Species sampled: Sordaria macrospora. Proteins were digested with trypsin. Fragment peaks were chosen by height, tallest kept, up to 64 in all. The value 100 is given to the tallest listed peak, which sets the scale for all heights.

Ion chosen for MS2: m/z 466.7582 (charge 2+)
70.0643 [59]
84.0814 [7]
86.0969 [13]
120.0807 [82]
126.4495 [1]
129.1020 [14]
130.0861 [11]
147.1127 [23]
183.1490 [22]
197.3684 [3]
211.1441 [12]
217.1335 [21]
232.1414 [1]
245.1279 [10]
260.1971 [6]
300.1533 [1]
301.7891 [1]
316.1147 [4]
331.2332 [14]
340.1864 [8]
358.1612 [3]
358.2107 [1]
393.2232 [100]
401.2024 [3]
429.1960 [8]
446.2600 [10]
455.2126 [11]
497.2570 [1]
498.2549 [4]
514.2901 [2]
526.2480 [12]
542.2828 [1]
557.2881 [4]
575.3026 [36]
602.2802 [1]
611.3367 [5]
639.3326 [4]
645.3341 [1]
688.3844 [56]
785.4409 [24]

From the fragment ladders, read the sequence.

The precursor sits at m/z 466.7582 with charge 2+, so the neutral mass is 931.502 Da.

Beginning at water plus a proton (19.018), read the y ions from the C-terminus:
y1 147.1127: +128.0949 = K
y2 260.1971: +113.0844 = L/I
y3 331.2332: +71.0361 = A
y4 446.2600: +115.0268 = D
y5 575.3026: +129.0426 = E
y6 688.3844: +113.0818 = L/I
y7 785.4409: +97.0565 = P
From the last y ion up to MH+: 147.07 = F

b-ion series, N-terminus onward, starting at 1.007 (a proton):
b2 245.1279: +244.1206 = possibly F + P, or L/I + M
b3 358.2107: +113.0828 = L/I
b5 602.2802: +244.0695 = possibly D + E, or M(+15.99) + P
Remaining mass between the last b ion and MH+ - H2O: 312.22 = tentatively R + R

We match the spectrum to FPLEDALK, calculated mass 931.501 Da. The mass differences alone cannot distinguish L from I.

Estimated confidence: almost certain, 99%
Peak assignments: 70.0643 [imm P] | 84.0814 [imm K-NH3] | 86.0969 [imm L/I] | 120.0807 [imm F] | 129.1020 [y1-H2O] | 130.0861 [y1-NH3] | 147.1127 [y1] | 183.1490 [internal-PL-CO] | 211.1441 [internal-PL] | 217.1335 [a2] | 245.1279 [b2] | 260.1971 [y2] | 300.1533 [internal-DAL] | 316.1147 [internal-EDA] | 331.2332 [y3] | 340.1864 [internal-PLE] | 358.1612 [internal-LED] | 358.2107 [b3] | 393.2232 [y7++] | 429.1960 [internal-LEDA] | 446.2600 [y4] | 455.2126 [internal-PLED] | 526.2480 [internal-PLEDA] | 557.2881 [y5-H2O] | 575.3026 [y5] | 602.2802 [b5] | 639.3326 [internal-PLEDAL] | 688.3844 [y6] | 785.4409 [y7]